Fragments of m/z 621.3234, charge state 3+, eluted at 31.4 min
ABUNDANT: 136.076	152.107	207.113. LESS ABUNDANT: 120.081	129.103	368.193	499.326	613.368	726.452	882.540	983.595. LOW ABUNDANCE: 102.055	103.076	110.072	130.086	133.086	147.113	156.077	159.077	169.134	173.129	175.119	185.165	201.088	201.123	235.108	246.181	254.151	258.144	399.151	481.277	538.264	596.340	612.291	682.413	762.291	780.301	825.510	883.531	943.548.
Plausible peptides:
1. AYEDAETVTGVINGK[Crotonyl]VK	0.99
Chemical formula: C82H132N20O29
Theoretical neutral mass: 1860.9469 Da
Precursor mass error: +0.8 ppm
Protein match: Small ribosomal subunit protein bS1 (rpsA, P0AG69)
Organism: Escherichia coli
Stretches of unproven order: A1-Y2, E3-T7, G10-V11, G14-K15
Ions assigned:
102.06	imm E
129.10	y1-H2O
130.09	y1-NH3
136.08	imm Y
147.11	y1
159.08	int(TG)
173.13	int(TV-CO)
201.09	int(AE)
201.12	int(TV)
207.11	a2
235.11	b2
246.18	y2
254.15	int(GK[Crotonyl])
258.14	int(VTG)
368.19	int(NGK[Crotonyl])
481.28	int(INGK[Crotonyl])
499.33	y4
596.34	y5-NH3
613.37	y5
726.45	y6
762.29	b7-H2O
780.30	b7
882.54	y8
983.60	y9

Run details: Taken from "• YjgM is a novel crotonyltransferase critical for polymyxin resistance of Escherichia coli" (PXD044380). Biological source: Escherichia coli. The study asks whether lysine crotonylation occurs in Escherichia coli and how the crotonyltransferase YjgM affects polymyxin resistance through crotonylation of PmrA. Crotonylated peptides were enriched from whole-cell protein digests and analysed by LC-MS/MS. Only one wild-type run is deposited here. Sample conditions: material: whole-cell protein; genotype: wild type; extract: crotonyl-lysine peptide enrichment. Protease for the digest: trypsin. Measured on Q Exactive (HCD).